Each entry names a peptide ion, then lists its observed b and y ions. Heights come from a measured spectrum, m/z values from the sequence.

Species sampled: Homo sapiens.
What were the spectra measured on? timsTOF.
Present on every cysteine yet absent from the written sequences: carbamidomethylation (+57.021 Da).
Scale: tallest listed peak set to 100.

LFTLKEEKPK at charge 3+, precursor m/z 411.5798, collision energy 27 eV
(244.166 54) = y2
(261.160 27) = b2
(372.261 34) = y3
(379.724 51) = y6^2
(431.239 60) = b7^2
(436.266 48) = y7^2
(486.790 61) = y8^2
(495.287 43) = b8^2
(501.303 17) = y4
(560.324 100) = y9^2
(630.346 58) = y5
(758.441 33) = y6
(871.525 46) = y7
(972.572 12) = y8

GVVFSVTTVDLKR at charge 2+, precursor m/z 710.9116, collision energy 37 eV
(256.166 100) = b3
(303.214 24) = y2
(403.234 64) = b4
(416.298 44) = y3
(490.266 59) = b5
(531.325 35) = y4
(589.334 25) = b6
(630.393 24) = y5
(690.382 61) = b7
(731.441 22) = y6
(791.430 28) = b8
(832.489 77) = y7
(890.498 23) = b9
(931.557 32) = y8
(1018.589 66) = y9
(1165.658 58) = y10
(1246.704 52) = b12
(1264.726 35) = y11

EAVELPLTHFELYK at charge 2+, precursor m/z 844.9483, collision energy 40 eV
(201.087 25) = b2
(300.155 84) = b3
(310.176 23) = y2
(423.260 30) = y3
(429.198 100) = b4
(542.282 69) = b5
(552.303 14) = y4
(639.335 10) = b6
(699.371 19) = y5
(752.419 21) = b7
(836.430 23) = y6
(853.467 16) = b8
(937.478 9) = y7
(1050.562 17) = y8
(1137.594 10) = b10
(1147.615 53) = y9
(1260.699 22) = y10
(1266.636 14) = b11
(1379.721 7) = b12
(1389.741 19) = y11
(1488.810 11) = y12
(1542.784 6) = b13

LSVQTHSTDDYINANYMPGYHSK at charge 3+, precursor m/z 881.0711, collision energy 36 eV
(428.250 100) = b4
(548.748 69) = y9^2
(666.357 29) = b6
(688.341 67) = y6
(737.844 37) = b13^2
(773.363 91) = b14^2
(819.382 37) = y7
(911.916 57) = b16^2
(1084.491 19) = b10
(1096.488 27) = y9
(1107.481 39) = y19^2
(1247.554 43) = b11

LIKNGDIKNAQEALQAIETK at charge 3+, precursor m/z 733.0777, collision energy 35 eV
(227.175 100) = b2
(526.335 29) = b5
(598.343 25) = b11^2
(601.325 52) = y11^2
(641.362 36) = b6
(658.346 69) = y12^2
(698.383 12) = b13^2
(778.936 80) = y14^2
(818.954 29) = b15^2
(836.449 77) = y15^2
(921.981 44) = y17^2
(986.029 60) = y18^2
(1026.060 25) = b19^2
(1042.571 38) = y19^2
(1067.621 21) = b10
(1201.642 16) = y11

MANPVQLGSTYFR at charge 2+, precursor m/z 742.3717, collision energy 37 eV
(203.085 7) = b2
(317.128 17) = b3
(322.187 16) = y2
(414.181 30) = b4
(485.251 21) = y3
(513.249 52) = b5
(586.298 15) = y4
(641.308 28) = b6
(673.330 20) = y5
(730.352 100) = y6
(754.392 39) = b7
(811.413 12) = b8
(843.436 68) = y7
(971.495 36) = y8
(999.493 22) = b10
(1070.563 11) = y9
(1162.556 10) = b11
(1167.616 42) = y10
(1281.659 9) = y11
(1352.696 8) = y12

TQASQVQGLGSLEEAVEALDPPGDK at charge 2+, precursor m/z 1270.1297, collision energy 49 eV
(388.183 31) = b4
(416.214 67) = y4
(513.267 100) = y5
(615.310 42) = b6
(628.294 65) = y6
(741.378 50) = y7
(743.368 45) = b7
(812.415 57) = y8
(913.474 37) = b9
(941.457 67) = y9
(1040.526 20) = y10
(1057.527 30) = b11
(1240.606 48) = y12
(1369.648 50) = y13
(1598.802 18) = b16
(1626.786 71) = y16

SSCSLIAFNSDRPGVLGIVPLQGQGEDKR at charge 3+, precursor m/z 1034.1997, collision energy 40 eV
(535.218 85) = b5
(564.294 64) = y10^2
(648.302 20) = b6
(719.339 19) = b7
(881.433 53) = b17^2
(960.045 69) = y18^2
(980.451 22) = b9
(1030.528 84) = y9
(1127.580 100) = y10
(1226.649 26) = y11
(1227.148 76) = y23^2
(1283.690 42) = y24^2

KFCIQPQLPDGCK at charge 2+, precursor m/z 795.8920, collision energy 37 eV
(276.171 50) = b2
(364.165 70) = y3
(479.192 100) = y4
(549.285 60) = b4
(576.245 73) = y5
(677.344 41) = b5
(689.329 37) = y6
(774.397 90) = b6
(902.455 45) = b7
(914.440 54) = y8
(1015.539 52) = b8
(1042.499 48) = y9
(1155.583 26) = y10
(1227.619 28) = b10
(1284.641 63) = b11
(1444.671 50) = b12
(1462.682 20) = y12

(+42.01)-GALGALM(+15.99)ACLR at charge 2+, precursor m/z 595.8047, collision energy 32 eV
(412.219 51) = b5
(519.271 100) = y4
(779.390 81) = y6
(850.427 65) = y7
(907.449 60) = y8